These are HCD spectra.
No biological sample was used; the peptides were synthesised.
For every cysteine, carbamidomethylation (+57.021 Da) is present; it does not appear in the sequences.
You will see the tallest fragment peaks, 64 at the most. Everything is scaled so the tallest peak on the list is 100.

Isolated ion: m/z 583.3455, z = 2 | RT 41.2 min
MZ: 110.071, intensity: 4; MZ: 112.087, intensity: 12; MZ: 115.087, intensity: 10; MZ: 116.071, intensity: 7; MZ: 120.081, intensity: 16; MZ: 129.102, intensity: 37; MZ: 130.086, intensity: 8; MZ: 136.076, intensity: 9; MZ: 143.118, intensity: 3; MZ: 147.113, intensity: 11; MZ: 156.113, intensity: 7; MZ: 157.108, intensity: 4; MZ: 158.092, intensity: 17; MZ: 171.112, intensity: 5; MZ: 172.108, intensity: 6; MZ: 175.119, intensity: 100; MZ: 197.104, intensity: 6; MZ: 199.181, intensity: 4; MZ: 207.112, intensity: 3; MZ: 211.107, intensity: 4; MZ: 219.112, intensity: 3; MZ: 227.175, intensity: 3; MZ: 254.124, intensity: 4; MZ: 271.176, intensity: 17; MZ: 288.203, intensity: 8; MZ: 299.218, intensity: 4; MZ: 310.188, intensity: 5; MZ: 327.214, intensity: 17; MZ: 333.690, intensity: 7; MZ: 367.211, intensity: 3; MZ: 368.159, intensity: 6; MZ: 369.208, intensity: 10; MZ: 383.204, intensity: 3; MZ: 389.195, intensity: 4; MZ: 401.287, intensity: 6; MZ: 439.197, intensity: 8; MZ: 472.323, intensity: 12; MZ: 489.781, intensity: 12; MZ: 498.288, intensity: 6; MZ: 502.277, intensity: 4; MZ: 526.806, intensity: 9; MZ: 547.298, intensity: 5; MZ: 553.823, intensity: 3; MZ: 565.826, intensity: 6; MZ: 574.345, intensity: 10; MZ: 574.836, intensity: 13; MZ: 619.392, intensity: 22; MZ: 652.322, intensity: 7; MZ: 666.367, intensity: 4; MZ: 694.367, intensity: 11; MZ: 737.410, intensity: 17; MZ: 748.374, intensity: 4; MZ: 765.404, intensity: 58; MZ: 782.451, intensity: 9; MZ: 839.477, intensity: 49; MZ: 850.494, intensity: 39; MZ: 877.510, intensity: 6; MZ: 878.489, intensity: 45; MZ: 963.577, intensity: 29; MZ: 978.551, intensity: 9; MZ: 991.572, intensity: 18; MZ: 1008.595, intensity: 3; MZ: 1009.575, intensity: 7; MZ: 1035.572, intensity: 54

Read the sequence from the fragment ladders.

Precursor record: m/z 583.3455 | charge 2+ | neutral mass 1164.676 Da.

Beginning at water plus a proton (19.018), read the y ions from the C-terminus:
y1 175.119: +156.101 = R
y2 288.203: +113.084 = L/I
y3 401.287: +113.084 = L/I
y4 472.323: +71.036 = A
y5 619.392: +147.069 = F
y6 782.451: +163.059 = Y
y7 839.477: +57.026 = G
Delta mass, final y ion to intact peptide (MH+): 326.21 = a gap, not read here

b series read N-terminus first; origin at a proton (1.007):
b2 171.112: +170.105 = maybe A + V, or G + L/I; order not shown
b3 327.214: +156.102 = R
b5 547.298: +220.084 = maybe G + Y; order not shown
b6 694.367: +147.069 = F
b7 765.404: +71.037 = A
b8 878.489: +113.085 = L/I
b9 991.572: +113.083 = L/I
Going from the last b ion to the whole peptide (MH+ minus water): 156.10 = R

These steps get as far as <170.105>RGYFALLR, leaving the gaps open. L = Leu or Ile.

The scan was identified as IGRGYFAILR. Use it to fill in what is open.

IG accounts for the 170.105 gap (calc. 170.106).
Its calculated mass is 1164.677 Da, and the precursor gives 1164.676.

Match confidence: very high, 99%
Fragment ions:
175.119 y1
288.203 y2
401.287 y3
472.323 y4
619.392 y5
782.451 y6
839.477 y7
498.288 y8^2
526.806 y9^2
171.112 b2
327.214 b3
547.298 b5
694.367 b6
765.404 b7
383.204 b7^2
878.489 b8
991.572 b9
157.108 y1-H2O
158.092 y1-NH3
271.176 y2-NH3
978.551 y8-NH3
489.781 y8-NH3^2
1035.572 y9-NH3
310.188 b3-NH3
367.211 b4-NH3
748.374 b7-NH3
143.118 a2
299.218 a3
737.410 a7
850.494 a8
963.577 a9
574.345 precursor-H2O^2
574.836 precursor-NH3^2
199.181 int. IL-CO
219.112 int. FA
227.175 int. IL
368.159 int. GYF
439.197 int. GYFA
112.087 immonium R-NH3
120.081 immonium F
136.076 immonium Y